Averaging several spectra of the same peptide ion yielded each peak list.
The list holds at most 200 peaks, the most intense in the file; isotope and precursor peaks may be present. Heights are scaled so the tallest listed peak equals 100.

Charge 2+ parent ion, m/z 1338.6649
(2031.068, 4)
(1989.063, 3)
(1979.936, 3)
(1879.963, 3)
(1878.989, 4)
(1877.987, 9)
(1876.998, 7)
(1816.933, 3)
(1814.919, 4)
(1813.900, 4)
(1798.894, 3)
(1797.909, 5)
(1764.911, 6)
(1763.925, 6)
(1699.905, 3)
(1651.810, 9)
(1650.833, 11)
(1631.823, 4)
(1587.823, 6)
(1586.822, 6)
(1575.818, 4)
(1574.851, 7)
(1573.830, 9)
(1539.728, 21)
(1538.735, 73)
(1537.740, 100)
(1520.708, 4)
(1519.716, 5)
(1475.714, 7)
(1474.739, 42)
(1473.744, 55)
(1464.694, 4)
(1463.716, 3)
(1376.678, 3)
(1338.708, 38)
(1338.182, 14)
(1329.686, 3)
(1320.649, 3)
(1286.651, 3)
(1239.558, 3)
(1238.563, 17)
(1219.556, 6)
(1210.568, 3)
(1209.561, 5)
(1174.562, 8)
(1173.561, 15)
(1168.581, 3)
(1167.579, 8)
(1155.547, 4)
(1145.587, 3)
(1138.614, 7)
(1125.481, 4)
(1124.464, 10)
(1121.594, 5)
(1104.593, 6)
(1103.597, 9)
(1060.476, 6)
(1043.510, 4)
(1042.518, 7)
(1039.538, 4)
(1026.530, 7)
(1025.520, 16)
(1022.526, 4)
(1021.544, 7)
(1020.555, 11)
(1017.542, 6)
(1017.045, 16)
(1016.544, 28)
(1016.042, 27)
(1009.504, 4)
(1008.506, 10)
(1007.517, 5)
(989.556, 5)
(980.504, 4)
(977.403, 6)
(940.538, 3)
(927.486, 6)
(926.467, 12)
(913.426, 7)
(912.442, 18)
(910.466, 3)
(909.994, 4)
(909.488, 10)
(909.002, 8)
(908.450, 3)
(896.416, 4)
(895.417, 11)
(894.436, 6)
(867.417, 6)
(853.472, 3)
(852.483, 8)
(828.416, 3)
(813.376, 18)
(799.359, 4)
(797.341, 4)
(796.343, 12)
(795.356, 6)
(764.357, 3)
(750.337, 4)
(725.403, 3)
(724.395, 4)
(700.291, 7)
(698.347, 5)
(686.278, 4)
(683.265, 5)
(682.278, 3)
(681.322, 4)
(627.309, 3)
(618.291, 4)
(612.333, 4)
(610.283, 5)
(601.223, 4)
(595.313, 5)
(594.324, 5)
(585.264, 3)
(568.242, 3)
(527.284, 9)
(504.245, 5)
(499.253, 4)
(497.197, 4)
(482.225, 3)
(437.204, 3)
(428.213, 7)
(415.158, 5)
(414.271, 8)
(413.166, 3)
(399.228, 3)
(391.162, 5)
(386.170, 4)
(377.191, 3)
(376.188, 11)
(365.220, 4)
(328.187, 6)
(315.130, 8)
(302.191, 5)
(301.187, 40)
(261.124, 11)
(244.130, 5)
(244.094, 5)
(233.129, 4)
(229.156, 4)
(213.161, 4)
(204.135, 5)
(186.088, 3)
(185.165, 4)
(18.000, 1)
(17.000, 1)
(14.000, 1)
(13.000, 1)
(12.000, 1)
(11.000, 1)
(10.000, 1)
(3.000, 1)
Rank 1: IVDAQGN[Deamidated]DVLIPGTDM[Oxidation]PAQYFLPGK
Conf.: 0.85
Not ruled out: IVDAQGNDVLIPGTDM[Oxidation]PAQ[Deamidated]YFLPGK 0.15
Monoisotopic mass: 2675.3153 Da | Share of listed intensity explained: 46% | Protein match: DNA-directed RNA polymerase subunit beta' (rpoC, P0A8T7) | Taxon: Escherichia coli | Residues the ladder does not order: I1-V2, G6-V9, P12-D15, P17-Q19, Y20-F21, G24-K25
Identified fragments for the first candidate: y2 (204.14), y3 (301.19), y4 (414.27), y6 (724.40), y9 (1020.56), y10 (1167.58), y14 (1537.74), y15 (1650.83), y16 (1763.93), b2 (213.16), b3 (328.19), b4 (399.23), b5 (527.28), b9 (913.43), y10-CH4SO (1103.60), y13-CH4SO (1376.68), y14-CH4SO (1473.74), y14-H2O (1519.72), y15-CH4SO (1586.82), y16-CH4SO (1699.91), y18-H2O^2 (980.50), b7-H2O (681.32), b8-H2O (796.34), b9-H2O (895.42), b10-H2O (1008.51), b11-H2O (1121.59), a2 (185.17), internal-DAQ (315.13), y3+i (302.19), y6+i (725.40), b8-H2O+i (797.34), b9-H2O+i (896.42), b10-H2O+i (1009.50), y9+i (1021.54), y10-CH4SO+i (1104.59), y10+i (1168.58), y14-CH4SO+i (1474.74), y14-H2O+i (1520.71), y14+i (1538.74), y14+2i (1539.73), y15-CH4SO+i (1587.82), y15+i (1651.81), y16+i (1764.91)

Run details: Species sampled: Escherichia coli. The fragmentation method was HCD.